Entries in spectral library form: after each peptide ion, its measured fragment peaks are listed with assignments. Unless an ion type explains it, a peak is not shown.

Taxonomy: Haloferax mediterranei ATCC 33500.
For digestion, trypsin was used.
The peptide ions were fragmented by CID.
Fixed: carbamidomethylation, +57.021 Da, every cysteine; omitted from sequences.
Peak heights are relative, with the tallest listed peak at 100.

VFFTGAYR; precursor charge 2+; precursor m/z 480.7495
• 72.080=57 [imm. V]
• 74.059=9 [imm. T]
• 120.080=100 [imm. F]
• 136.073=14 [imm. Y]
• 219.149=59 [a2]
• 247.145=60 [b2]
• 321.158=6 [y2-NH3]
• 422.210=5 [y7-H2O 2+]
• 431.221=8 [y7 2+]
• 466.243=11 [y4]
• 495.253=8 [b4]
• 567.285=23 [y5]
• 714.357=45 [y6]
• 861.422=14 [y7]
How sure: 0.99

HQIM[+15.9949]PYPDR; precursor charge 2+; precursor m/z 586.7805
• 110.071=100 [imm. H]
• 249.096=16 [b2-NH3]
• 266.120=51 [b2]
• 351.213=15 [a3]
• 387.193=15 [y3]
• 554.781=43 [prec-CH4SO 2+]
• 647.311=22 [y5]
• 998.430=9 [b8]
How sure: 0.99

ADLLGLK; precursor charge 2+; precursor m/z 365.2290
• 86.095=82 [imm. L/I]
• 129.102=19 [y1-H2O]
• 147.112=8 [y1]
• 159.076=54 [a2]
• 187.070=100 [b2]
• 284.197=17 [LLG internal]
• 300.155=70 [b3]
• 317.220=73 [y3]
• 342.198=15 [DLL internal]
• 412.291=11 [y4-H2O]
• 430.297=30 [y4]
• 543.380=86 [y5]
• 640.399=16 [y6-H2O]
• 658.411=31 [y6]
How sure: 0.99